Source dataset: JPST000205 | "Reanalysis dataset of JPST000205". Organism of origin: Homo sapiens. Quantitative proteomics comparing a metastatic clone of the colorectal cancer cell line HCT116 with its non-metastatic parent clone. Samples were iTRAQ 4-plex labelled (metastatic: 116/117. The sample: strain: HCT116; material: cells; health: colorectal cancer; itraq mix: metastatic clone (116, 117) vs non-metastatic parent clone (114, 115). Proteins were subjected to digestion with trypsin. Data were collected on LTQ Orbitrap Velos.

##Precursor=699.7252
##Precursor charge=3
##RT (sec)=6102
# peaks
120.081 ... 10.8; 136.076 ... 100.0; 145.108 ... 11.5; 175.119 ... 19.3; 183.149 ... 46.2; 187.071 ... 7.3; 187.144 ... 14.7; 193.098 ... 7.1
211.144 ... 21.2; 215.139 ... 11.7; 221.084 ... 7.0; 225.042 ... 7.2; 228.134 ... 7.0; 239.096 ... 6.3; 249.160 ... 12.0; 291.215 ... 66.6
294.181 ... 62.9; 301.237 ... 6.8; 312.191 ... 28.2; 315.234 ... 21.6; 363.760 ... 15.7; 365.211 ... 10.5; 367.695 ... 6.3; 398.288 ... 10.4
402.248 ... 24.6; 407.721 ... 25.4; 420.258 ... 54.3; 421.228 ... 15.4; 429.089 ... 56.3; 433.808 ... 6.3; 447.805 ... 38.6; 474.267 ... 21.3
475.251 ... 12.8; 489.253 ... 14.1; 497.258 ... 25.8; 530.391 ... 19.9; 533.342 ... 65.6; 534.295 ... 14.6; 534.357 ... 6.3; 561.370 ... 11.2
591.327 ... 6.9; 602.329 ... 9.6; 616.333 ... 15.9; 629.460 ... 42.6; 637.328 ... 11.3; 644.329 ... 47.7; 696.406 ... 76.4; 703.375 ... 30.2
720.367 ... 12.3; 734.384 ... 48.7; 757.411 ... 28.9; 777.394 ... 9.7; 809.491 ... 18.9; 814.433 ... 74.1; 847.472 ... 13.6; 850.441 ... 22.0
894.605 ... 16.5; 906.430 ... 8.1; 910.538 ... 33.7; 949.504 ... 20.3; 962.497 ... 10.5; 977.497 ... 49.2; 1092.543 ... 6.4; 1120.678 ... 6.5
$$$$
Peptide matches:
1. (itraq4)-HSQFIGYPITLYLEK(itraq4) | tentative, 50%
2. (itraq4)-HSQFLGYPITLYLEK(itraq4) | tentative, 50%
Leucine and isoleucine cannot be told apart here.
Measured neutral mass: 2096.154 Da
Peak labels, taking the likeliest candidate:
ion	m/z
y1	291.215
y2	420.258
y3	533.342
y4	696.406
y5	809.491
y6	910.538
y8	1120.678
b3	497.258
b4	644.329
b5	757.411
b6	814.433
b6++	407.721
b7	977.497
b7++	489.253
y2-H2O	402.248
a4	616.333
a7	949.504
internal-PI-CO	183.149
internal-IT-CO	187.144
internal-PI	211.144
internal-IT	215.139
internal-PIT-H2O	294.181
internal-PIT	312.191
imm F	120.081
imm Y	136.076
whole tag	145.108